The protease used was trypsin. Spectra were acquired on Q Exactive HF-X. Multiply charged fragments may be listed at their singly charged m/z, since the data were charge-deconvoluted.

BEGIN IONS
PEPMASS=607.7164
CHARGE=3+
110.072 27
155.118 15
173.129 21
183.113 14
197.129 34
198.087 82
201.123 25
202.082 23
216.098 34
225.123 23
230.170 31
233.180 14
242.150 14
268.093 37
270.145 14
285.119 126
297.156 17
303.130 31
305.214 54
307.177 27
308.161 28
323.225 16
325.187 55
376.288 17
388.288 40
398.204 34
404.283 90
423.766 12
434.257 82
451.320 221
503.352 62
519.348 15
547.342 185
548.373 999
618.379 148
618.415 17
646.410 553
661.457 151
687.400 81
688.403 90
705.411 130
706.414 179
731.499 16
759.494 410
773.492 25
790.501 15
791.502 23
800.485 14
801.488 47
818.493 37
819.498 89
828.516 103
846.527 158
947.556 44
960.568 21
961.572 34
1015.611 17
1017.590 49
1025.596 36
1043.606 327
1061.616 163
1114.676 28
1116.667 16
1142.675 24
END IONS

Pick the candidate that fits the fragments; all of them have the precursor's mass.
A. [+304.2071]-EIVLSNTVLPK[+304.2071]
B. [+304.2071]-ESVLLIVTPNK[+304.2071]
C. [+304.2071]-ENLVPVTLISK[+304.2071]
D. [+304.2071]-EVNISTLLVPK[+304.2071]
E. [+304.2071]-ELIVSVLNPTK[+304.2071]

[+304.2071]-EIVLSNTVLPK[+304.2071] (A). Matches (b and y ions) = 10 for A, 3 for B, 2 for C, 4 for D and 5 for E.

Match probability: 0.99
Fragment matches:
mz,ion
173.129,internal LS-CO
183.113,internal LS-H2O
198.087,internal NT-H2O
201.123,internal LS
202.082,internal SN
216.098,internal NT
285.119,internal SNT-H2O
303.130,internal SNT
305.214,cleaved tag
434.257,b1+
451.320,y1+
519.348,a2+
547.342,b2+
548.373,y2+
618.415,a3+
646.410,b3+
661.457,y3+
731.499,a4+
759.494,b4+
828.516,b5-H2O+
846.527,b5+
960.568,b6+
1043.606,b7-H2O+
1061.616,b7+
1142.675,b8-H2O+